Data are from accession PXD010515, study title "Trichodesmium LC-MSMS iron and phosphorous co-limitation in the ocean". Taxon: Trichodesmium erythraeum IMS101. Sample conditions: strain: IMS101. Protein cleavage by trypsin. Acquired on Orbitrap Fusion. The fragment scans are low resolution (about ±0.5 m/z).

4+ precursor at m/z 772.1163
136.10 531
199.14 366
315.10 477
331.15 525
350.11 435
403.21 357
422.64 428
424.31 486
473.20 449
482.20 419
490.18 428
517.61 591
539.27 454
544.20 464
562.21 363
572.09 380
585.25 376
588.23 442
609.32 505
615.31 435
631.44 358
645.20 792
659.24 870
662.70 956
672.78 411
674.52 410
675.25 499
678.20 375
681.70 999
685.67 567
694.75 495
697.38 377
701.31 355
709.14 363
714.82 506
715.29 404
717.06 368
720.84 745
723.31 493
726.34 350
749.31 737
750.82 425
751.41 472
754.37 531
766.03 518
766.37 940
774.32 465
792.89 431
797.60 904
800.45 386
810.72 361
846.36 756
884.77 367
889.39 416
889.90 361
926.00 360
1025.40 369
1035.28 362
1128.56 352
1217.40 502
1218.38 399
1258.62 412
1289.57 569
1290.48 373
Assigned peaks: 331.15 (y_3 +PSK), 846.36 (y_8), 1289.57 (y_12), 751.41 (y_14(2+) +LV), 926.00 (y_17(2+) +SDM[Oxidation]), 774.32 (y_22(3+)), 766.37 (b_7), 792.89 (b_15(2+)), 1290.48 (y_12 isotope)
Likeliest peptide: SNQGHIEPDGSLSDM[Oxidation]LVSQEVGDKNTPSK (confidence 0.90)
Elemental formula: C126H205N37O51S
Theoretical neutral mass: 3084.4306 Da
Explained intensity: 16%
Cleavages seen: 6 of 28
Organism: Trichodesmium erythraeum
Observed mass: 3084.436 Da
Order not fixed by the main ion series: S1-E7, P8-L12, S13-M15, L16-V17, S18-V21, G22-T26, P27-K29